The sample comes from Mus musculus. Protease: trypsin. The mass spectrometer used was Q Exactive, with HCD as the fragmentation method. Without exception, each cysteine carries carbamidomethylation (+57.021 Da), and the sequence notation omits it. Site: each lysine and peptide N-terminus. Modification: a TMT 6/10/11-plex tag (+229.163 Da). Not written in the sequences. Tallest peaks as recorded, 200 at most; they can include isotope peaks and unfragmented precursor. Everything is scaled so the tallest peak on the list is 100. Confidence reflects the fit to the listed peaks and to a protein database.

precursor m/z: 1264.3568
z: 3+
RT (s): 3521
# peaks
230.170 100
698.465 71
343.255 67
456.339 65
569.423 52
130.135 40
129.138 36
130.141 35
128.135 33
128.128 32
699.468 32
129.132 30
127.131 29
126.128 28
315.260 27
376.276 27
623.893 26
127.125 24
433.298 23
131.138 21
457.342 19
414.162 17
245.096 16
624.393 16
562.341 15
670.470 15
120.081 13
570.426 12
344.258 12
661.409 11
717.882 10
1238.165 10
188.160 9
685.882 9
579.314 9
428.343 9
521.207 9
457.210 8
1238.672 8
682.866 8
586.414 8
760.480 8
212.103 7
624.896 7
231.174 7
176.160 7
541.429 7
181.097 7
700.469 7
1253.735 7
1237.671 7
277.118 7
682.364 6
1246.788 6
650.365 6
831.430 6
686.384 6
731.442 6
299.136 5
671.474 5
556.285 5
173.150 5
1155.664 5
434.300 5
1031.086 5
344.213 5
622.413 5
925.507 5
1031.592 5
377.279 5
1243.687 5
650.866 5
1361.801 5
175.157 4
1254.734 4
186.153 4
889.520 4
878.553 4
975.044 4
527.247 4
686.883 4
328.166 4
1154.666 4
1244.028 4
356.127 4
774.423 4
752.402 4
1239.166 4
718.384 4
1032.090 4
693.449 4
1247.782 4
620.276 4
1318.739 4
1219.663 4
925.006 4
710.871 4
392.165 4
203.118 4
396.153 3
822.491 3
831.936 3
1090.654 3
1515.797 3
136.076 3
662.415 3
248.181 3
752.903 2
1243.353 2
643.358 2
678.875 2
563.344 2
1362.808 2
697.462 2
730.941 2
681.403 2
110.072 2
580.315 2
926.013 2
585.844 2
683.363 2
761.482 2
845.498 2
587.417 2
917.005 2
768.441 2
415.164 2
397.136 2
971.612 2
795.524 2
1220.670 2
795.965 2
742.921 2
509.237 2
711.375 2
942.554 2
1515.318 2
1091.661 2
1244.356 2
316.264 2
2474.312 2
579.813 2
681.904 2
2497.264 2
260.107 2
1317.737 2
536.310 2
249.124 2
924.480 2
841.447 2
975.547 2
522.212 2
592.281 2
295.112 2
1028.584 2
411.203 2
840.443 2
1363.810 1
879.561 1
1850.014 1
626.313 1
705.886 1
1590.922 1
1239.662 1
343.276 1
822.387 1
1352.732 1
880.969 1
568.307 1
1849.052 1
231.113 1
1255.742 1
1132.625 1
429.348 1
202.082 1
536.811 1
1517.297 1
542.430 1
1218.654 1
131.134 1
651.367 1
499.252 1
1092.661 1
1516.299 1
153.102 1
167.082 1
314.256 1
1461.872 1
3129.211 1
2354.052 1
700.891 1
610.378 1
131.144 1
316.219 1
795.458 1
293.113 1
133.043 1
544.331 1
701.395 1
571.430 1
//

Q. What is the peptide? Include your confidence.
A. LLLEPM(+15.99)FEVPNSDIVCVEVDKEVVEGK (confidence 99%)

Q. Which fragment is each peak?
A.
230.170: tag ion
698.465: b4
343.255: b1
456.339: b2
569.423: b3
130.135: reporter
129.138: reporter
130.141: reporter
128.135: reporter
128.128: reporter
699.468: b4 iso1
129.132: reporter
127.131: reporter
126.128: reporter
315.260: a1
376.276: y1
623.893: y7^2
127.125: reporter
433.298: y2
131.138: reporter
457.342: b2 iso1
414.162: PNSD internal
245.096: PM(+15.99) internal
624.393: y7^2 iso1
562.341: y3
670.470: a4
120.081: imm. F
570.426: b3 iso1
344.258: b1 iso1
661.409: y4
1238.165: y18^2 iso1
428.343: a2
521.207: EPM(+15.99)F internal
1238.672: y18^2 iso2
760.480: y5
212.103: PN internal
624.896: y7^2 iso2
231.174: tag ion iso1
541.429: a3
700.469: b4 iso2
1253.735: b9-CH4SO
1237.671: y18^2
277.118: FE internal
1246.788: y7
299.136: PNS internal
671.474: a4 iso1
1155.664: b8-CH4SO iso1
434.300: y2 iso1
1031.086: y14^2
925.507: y12^2 iso1
1031.592: y14^2 iso1
377.279: y1 iso1
1361.801: y8
1254.734: b9-CH4SO iso1
889.520: y6
878.553: b6-CH4SO
527.247: PNSDI internal
1154.666: b8-CH4SO
1239.166: y18^2 iso3
1032.090: y14^2 iso2
1247.782: y7 iso1
620.276: PM(+15.99)FEV internal
925.006: y12^2
392.165: PM(+15.99)F internal
662.415: y4 iso1
563.344: y3 iso1
1362.808: y8 iso1
730.941: y9^2
681.403: y8^2
926.013: y12^2 iso2
761.482: y5 iso1
415.164: PNSD internal iso1
795.524: b5
795.965: y10^2 iso1
942.554: b6
316.264: a1 iso1
2474.312: y18
681.904: y8^2 iso1
260.107: VC internal
1317.737: b9
249.124: FE-CO internal
522.212: EPM(+15.99)F internal iso1
295.112: M(+15.99)F internal
1363.810: y8 iso2
879.561: b6-CH4SO iso1
626.313: PNSDIV internal
1255.742: b9-CH4SO iso2
429.348: a2 iso1
202.082: NS internal
542.430: a3 iso1
1218.654: b8
131.134: reporter
131.144: reporter
795.458: y10^2
133.043: imm. C(cam)
544.331: y3-H2O
571.430: b3 iso2

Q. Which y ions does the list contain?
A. y1, y2, y3, y4, y5, y6, y7, y8, y9, y10, y12, y14 and y18.

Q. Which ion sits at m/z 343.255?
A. m/z: 343.255 | Ion: b1 | Description: the first residue (L), charge 1+

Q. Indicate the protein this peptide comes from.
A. ATP-dependent clpX-like chaperone, mitochondrial (Clpx, Q9JHS4), residues 572 to 598.